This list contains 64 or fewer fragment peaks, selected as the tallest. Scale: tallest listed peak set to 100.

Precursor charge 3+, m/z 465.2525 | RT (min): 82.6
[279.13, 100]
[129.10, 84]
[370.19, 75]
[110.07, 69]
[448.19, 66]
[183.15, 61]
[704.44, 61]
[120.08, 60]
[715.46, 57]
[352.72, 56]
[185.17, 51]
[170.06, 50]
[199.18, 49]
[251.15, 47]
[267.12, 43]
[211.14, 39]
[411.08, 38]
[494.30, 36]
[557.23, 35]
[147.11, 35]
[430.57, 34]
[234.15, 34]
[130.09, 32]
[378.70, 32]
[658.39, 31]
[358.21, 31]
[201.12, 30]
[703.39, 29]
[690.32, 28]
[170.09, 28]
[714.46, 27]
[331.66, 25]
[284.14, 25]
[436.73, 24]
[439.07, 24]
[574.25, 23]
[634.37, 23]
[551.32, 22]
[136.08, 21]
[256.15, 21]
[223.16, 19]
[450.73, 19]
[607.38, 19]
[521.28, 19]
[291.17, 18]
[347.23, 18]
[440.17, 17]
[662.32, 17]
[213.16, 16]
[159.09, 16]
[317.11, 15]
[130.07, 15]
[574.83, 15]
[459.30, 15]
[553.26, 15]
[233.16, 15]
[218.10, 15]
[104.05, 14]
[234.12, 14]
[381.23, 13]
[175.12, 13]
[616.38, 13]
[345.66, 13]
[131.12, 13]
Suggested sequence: NMH(cam)LHPLFLSK
Reliability: 70%
Could also be: other (30%)
Identified fragments:
[279.13, 100] "none"
[129.10, 84] "y1-H2O+"
[370.19, 75] "none"
[110.07, 69] "imm. H"
[448.19, 66] "none"
[183.15, 61] "none"
[704.44, 61] "y6+"
[120.08, 60] "imm. F"
[715.46, 57] "none"
[352.72, 56] "y6++"
[185.17, 51] "none"
[170.06, 50] "none"
[199.18, 49] "none"
[251.15, 47] "none"
[267.12, 43] "none"
[211.14, 39] "none"
[411.08, 38] "none"
[494.30, 36] "y4+"
[557.23, 35] "none"
[147.11, 35] "y1+"
[430.57, 34] "none"
[234.15, 34] "y2+"
[130.09, 32] "y1-NH3+"
[378.70, 32] "none"
[658.39, 31] "none"
[358.21, 31] "int(PLF)"
[201.12, 30] "none"
[703.39, 29] "none"
[690.32, 28] "b5+"
[170.09, 28] "none"
[714.46, 27] "none"
[331.66, 25] "none"
[284.14, 25] "none"
[436.73, 24] "none"
[439.07, 24] "none"
[574.25, 23] "none"
[634.37, 23] "none"
[551.32, 22] "none"
[136.08, 21] "none"
[256.15, 21] "none"
[223.16, 19] "none"
[450.73, 19] "b7++"
[607.38, 19] "y5+"
[521.28, 19] "none"
[291.17, 18] "none"
[347.23, 18] "y3+"
[440.17, 17] "b3+"
[662.32, 17] "a5+"
[213.16, 16] "none"
[159.09, 16] "none"
[317.11, 15] "none"
[130.07, 15] "none"
[574.83, 15] "y9++"
[459.30, 15] "none"
[553.26, 15] "b4+"
[233.16, 15] "none"
[218.10, 15] "a2+"
[104.05, 14] "imm. M"
[234.12, 14] "none"
[381.23, 13] "none"
[175.12, 13] "none"
[616.38, 13] "none"
[345.66, 13] "b5++"
[131.12, 13] "none"

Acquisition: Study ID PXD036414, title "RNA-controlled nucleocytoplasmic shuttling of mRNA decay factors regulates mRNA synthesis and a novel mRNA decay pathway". Species of origin: Saccharomyces cerevisiae. Recorded for this sample: treatment: anti-FLAG pull-down (bait Xrn1-FLAG); extract: SDS-PAGE in-gel tryptic digest. Digest: trypsin. The spectra come from Q Exactive, and fragmentation was by HCD.